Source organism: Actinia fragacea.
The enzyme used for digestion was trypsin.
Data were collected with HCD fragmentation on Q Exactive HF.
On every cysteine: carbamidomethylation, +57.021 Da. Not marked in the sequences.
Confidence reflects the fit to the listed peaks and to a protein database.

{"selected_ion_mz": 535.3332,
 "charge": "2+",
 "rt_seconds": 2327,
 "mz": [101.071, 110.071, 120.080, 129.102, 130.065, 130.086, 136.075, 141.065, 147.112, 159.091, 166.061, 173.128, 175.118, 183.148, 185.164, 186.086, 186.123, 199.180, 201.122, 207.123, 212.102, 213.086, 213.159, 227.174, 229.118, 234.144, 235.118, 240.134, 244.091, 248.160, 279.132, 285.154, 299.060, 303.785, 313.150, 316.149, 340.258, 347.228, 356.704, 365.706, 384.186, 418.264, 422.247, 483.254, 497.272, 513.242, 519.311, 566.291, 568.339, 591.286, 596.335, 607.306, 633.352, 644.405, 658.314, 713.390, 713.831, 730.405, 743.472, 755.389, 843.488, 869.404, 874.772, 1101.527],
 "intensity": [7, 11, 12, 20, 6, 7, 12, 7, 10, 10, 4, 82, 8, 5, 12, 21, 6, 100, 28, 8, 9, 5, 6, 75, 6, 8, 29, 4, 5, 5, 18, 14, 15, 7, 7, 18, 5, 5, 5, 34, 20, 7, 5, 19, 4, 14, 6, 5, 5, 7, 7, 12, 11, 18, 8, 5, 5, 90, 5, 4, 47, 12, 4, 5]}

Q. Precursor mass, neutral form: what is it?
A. From (m/z − 1.00728) × 2 we get 1068.652 Da.

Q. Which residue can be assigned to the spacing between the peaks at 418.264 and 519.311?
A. For a gap of 101.047, the match is threonine (T), with residue mass 101.048.

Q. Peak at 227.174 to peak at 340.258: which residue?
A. That is a gap of 113.084, so it matches leucine or isoleucine (L/I) (residue mass 113.084).

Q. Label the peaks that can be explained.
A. 147.11 [y1], 248.16 [y2], 347.23 [y3], 418.26 [y4], 519.31 [y5], 633.35 [y6], 730.41 [y7], 365.71 [y7(2+)], 843.49 [y8], 422.25 [y8(2+)], 227.17 [b2], 340.26 [b3], 129.10 [y1-18], 130.09 [y1-17], 356.70 [y7-18(2+)], 199.18 [a2], 173.13 [internal-VT-28], 201.12 [internal-VT], 212.10 [internal-PN], 313.15 [internal-PNT], 384.19 [internal-PNTA], 483.25 [internal-PNTAV]

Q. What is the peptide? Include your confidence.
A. LILPNTAVTK
Probability: 99%
Alternatives: none close

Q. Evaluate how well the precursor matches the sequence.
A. The calculated m/z equals 535.3344; accordingly, the error equals -2.3 ppm.

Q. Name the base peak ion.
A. The ion a2 gives the peak at m/z 199.180; it corresponds to the first 2 residues (LI), charge 1+, minus CO.

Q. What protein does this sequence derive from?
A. 4-hydroxy-2-oxoglutarate aldolase, mitochondrial (LOC116307006, A0A6P8J0M2, Actinia tenebrosa), residues 303 to 312.

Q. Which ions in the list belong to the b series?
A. b2 and b3.